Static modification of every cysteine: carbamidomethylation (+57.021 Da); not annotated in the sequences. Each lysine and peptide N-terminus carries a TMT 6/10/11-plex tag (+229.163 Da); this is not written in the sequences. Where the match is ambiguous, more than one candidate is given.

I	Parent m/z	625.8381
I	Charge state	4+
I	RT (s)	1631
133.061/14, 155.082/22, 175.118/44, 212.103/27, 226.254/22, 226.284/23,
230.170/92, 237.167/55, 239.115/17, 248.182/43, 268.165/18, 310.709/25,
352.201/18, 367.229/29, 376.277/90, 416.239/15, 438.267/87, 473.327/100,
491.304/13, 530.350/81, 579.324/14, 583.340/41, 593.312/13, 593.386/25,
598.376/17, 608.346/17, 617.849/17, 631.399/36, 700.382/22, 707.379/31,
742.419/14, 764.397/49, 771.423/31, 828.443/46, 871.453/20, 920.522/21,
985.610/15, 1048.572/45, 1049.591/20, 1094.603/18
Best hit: HAPINSAQHLDNVDQTGPK
Probability correct: 99%
Elemental formula: C102[13C]8H176N30[15N]2O34
Calculated monoisotopic mass: 2499.3236 Da
Error: -0.1 ppm
Bonds covered: 13 of 18
Protein's organism: Homo sapiens
Precursor neutral mass: 2499.323 Da
Fragment matches: 376.277 [y1]; 473.327 [y2]; 237.167 [y2++]; 530.350 [y3]; 631.399 [y4]; 367.229 [b1]; 438.267 [b2]; 268.165 [b3++]; 920.522 [b7]; 1048.572 [b8]; 593.312 [b9++]; 707.379 [b11++]; 764.397 [b12++]; 871.453 [b14++]; 742.419 [y5-NH3]; 416.239 [b6-H2O++]; 155.082 [internal GP]; 230.170 [whole tag]

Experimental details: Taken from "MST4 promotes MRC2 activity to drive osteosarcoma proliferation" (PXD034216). The sample under study is from Homo sapiens. Sample conditions: strain: SaOS-2; material: osteosarcoma cells; tmt mix: MST4 overexpression and empty vector control, three replicates each. Proteolysis: trypsin. Note that the data were acquired on Orbitrap Fusion with HCD fragmentation.